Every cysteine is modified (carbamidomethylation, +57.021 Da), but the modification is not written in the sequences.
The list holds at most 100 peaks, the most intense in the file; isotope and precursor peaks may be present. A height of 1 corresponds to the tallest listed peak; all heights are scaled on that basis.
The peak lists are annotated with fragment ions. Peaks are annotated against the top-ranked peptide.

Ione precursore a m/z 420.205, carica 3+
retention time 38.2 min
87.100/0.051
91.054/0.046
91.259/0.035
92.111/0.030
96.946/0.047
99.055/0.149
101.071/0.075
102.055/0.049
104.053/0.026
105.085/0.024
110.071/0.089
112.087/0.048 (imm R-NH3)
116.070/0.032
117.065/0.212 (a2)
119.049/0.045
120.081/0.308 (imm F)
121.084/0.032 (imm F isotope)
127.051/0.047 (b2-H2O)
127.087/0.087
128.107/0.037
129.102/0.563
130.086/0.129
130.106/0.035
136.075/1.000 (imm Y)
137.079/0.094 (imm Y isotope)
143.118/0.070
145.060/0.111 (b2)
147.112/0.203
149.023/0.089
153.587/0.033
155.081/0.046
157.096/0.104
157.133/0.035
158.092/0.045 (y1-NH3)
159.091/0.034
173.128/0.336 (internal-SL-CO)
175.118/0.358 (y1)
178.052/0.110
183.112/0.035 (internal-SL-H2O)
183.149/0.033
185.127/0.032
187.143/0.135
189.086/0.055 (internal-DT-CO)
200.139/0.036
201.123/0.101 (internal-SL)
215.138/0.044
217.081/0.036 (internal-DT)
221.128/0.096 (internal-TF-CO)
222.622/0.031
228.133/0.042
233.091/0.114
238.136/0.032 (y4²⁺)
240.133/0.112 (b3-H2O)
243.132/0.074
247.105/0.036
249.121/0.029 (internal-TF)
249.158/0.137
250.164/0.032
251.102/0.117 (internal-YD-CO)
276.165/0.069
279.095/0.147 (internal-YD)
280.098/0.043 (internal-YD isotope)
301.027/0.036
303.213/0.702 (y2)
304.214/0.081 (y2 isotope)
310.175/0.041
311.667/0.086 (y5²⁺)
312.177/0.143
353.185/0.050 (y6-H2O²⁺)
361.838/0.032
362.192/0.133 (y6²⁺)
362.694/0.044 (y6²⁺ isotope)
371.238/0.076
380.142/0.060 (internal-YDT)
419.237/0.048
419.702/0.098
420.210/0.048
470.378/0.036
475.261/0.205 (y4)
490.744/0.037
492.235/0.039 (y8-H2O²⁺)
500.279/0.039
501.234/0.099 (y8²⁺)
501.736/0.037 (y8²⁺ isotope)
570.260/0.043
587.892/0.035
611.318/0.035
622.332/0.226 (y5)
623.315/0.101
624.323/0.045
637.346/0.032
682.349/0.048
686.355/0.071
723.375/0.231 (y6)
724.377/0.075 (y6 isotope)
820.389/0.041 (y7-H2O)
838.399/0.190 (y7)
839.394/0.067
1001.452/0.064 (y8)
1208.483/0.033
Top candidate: GSLYDTFGDKR
Confidence: 0.99
Mods: none
Molecular formula: C55H83N15O19
Explained intensity: 58%
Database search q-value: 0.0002
Source protein: Putative tetR-family transcriptional regulator (NITMOv2_0445, A0A0K2G7C7)
Organism: Nitrospira moscoviensis
Measured neutral mass: 1257.593 Da
Order not shown by the fragments: G1-S2, G8-D9

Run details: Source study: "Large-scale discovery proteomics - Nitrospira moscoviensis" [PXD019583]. The analysed material came from Nitrospira moscoviensis. Sample conditions: run type: fraction series; strain: M-1; genome: NZ_CP011801.1; material: cells; medium: NOB mineral salts medium with nitrite; setting: membrane bioreactor, steady state; extract: soluble protein fraction, high pH reversed-phase fractionated; fraction: high pH fraction 3. The protease used was trypsin. Instrument | Q Exactive.